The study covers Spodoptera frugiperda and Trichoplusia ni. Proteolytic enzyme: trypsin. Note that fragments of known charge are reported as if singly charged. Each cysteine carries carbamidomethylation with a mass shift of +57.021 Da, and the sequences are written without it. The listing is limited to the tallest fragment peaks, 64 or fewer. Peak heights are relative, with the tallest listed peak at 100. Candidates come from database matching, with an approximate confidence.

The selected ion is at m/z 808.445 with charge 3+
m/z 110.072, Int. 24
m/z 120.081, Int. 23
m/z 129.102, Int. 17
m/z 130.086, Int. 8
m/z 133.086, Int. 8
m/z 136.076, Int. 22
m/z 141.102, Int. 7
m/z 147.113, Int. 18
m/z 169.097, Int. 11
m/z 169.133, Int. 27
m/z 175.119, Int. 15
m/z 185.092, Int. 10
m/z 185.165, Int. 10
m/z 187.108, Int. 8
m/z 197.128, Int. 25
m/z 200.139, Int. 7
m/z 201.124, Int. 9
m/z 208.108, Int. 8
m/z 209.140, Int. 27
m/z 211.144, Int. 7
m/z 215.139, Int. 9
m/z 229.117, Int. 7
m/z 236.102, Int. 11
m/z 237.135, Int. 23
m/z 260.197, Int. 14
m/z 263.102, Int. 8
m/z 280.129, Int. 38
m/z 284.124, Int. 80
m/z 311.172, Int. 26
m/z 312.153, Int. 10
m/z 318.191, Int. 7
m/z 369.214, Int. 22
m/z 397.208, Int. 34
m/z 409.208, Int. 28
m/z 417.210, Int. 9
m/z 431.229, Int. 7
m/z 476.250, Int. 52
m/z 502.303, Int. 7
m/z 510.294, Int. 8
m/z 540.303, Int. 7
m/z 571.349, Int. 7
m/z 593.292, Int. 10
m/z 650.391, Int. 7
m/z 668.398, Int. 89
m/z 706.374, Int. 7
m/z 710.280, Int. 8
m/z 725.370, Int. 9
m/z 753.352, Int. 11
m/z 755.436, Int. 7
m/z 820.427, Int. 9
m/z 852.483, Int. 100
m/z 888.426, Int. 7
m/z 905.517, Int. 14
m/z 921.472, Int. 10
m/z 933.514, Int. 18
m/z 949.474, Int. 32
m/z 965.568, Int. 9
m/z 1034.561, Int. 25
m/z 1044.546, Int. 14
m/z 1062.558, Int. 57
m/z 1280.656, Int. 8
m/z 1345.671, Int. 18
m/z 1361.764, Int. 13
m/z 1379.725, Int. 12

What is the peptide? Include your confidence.
EPRPESGPVIPADLLPSPPVDLK
Chance of being right: 0.99

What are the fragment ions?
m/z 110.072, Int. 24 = n/a
m/z 120.081, Int. 23 = n/a
m/z 129.102, Int. 17 = y1-H2O
m/z 130.086, Int. 8 = y1-NH3
m/z 133.086, Int. 8 = n/a
m/z 136.076, Int. 22 = n/a
m/z 141.102, Int. 7 = n/a
m/z 147.113, Int. 18 = y1
m/z 169.097, Int. 11 = n/a
m/z 169.133, Int. 27 = n/a
m/z 175.119, Int. 15 = n/a
m/z 185.092, Int. 10 = n/a
m/z 185.165, Int. 10 = n/a
m/z 187.108, Int. 8 = n/a
m/z 197.128, Int. 25 = n/a
m/z 200.139, Int. 7 = n/a
m/z 201.124, Int. 9 = n/a
m/z 208.108, Int. 8 = n/a
m/z 209.140, Int. 27 = n/a
m/z 211.144, Int. 7 = n/a
m/z 215.139, Int. 9 = n/a
m/z 229.117, Int. 7 = n/a
m/z 236.102, Int. 11 = n/a
m/z 237.135, Int. 23 = n/a
m/z 260.197, Int. 14 = y2
m/z 263.102, Int. 8 = n/a
m/z 280.129, Int. 38 = n/a
m/z 284.124, Int. 80 = internal PAD
m/z 311.172, Int. 26 = n/a
m/z 312.153, Int. 10 = internal PVD
m/z 318.191, Int. 7 = n/a
m/z 369.214, Int. 22 = y7-H2O^2
m/z 397.208, Int. 34 = internal IPAD
m/z 409.208, Int. 28 = internal PPVD
m/z 417.210, Int. 9 = n/a
m/z 431.229, Int. 7 = n/a
m/z 476.250, Int. 52 = n/a
m/z 502.303, Int. 7 = n/a
m/z 510.294, Int. 8 = internal PADLL
m/z 540.303, Int. 7 = n/a
m/z 571.349, Int. 7 = y5
m/z 593.292, Int. 10 = internal PSPPVD
m/z 650.391, Int. 7 = y6-H2O
m/z 668.398, Int. 89 = y6
m/z 706.374, Int. 7 = n/a
m/z 710.280, Int. 8 = n/a
m/z 725.370, Int. 9 = n/a
m/z 753.352, Int. 11 = b7
m/z 755.436, Int. 7 = y7
m/z 820.427, Int. 9 = n/a
m/z 852.483, Int. 100 = y8
m/z 888.426, Int. 7 = n/a
m/z 905.517, Int. 14 = n/a
m/z 921.472, Int. 10 = n/a
m/z 933.514, Int. 18 = n/a
m/z 949.474, Int. 32 = b9
m/z 965.568, Int. 9 = y9
m/z 1034.561, Int. 25 = a10
m/z 1044.546, Int. 14 = b10-H2O
m/z 1062.558, Int. 57 = b10
m/z 1280.656, Int. 8 = n/a
m/z 1345.671, Int. 18 = b13
m/z 1361.764, Int. 13 = y13
m/z 1379.725, Int. 12 = n/a

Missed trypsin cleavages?
The peptide contains none.

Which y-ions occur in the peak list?
y1, y2, y5, y6, y7, y8, y9 and y13.

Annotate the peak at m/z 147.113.
For m/z 147.113, the assignment is y1: the last residue (K), charge 1+.

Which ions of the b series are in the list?
b7, b9, b10 and b13.